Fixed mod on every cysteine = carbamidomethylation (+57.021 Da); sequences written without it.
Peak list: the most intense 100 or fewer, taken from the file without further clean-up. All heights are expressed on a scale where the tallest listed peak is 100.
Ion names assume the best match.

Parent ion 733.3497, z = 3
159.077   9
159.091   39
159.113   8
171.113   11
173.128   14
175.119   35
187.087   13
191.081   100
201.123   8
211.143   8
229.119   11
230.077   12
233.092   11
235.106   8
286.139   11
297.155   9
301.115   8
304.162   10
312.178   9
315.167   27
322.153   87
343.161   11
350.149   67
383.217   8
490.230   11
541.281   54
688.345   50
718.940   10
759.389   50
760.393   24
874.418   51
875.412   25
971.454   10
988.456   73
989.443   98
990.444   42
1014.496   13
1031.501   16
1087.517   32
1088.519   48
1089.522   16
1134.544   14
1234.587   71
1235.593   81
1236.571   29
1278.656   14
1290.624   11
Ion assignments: 989.44 (y(9)) | 322.15 (a(2)) | 1235.59 (y(11)) | 350.15 (b(2)) | 541.28 (y(5)) | 874.42 (y(8)) | 759.39 (y(7)) | 688.35 (y(6)) | 1088.52 (y(10)) | 990.44 (y(9) iso1) | 159.09 (imm(W)) | 175.12 (y(1)) | 760.39 (y(7) iso1) | 1089.52 (y(10) iso1) | 173.13 (int SL-CO) | 230.08 (int GDG) | 171.11 (int LG) | 343.16 (int LGDG) | 286.14 (int LGD) | 159.08 (int AS) | 312.18 (y(2)) | 383.22 (y(3)) | 201.12 (int SL)
First choice: YWASLGDGIFVN[Deamidated]DAFGTAHR
ID confidence: 75%
Also possible: YWASLGDGIFVNDAFGTAHR with an M+1 precursor [15%]
Either deamidation, or the instrument picked a heavier isotope.
Measured neutral mass: 2197.027 Da

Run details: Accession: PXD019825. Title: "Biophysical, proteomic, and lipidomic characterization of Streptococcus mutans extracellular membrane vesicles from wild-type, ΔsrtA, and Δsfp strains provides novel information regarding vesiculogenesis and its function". Taxon: Streptococcus mutans serotype C. The sample: material: cytoplasmic membrane; medium: Terleckyj defined medium; genotype: srtA deletion. Cleaved with trypsin. Instrument for these spectra: Q Exactive HF.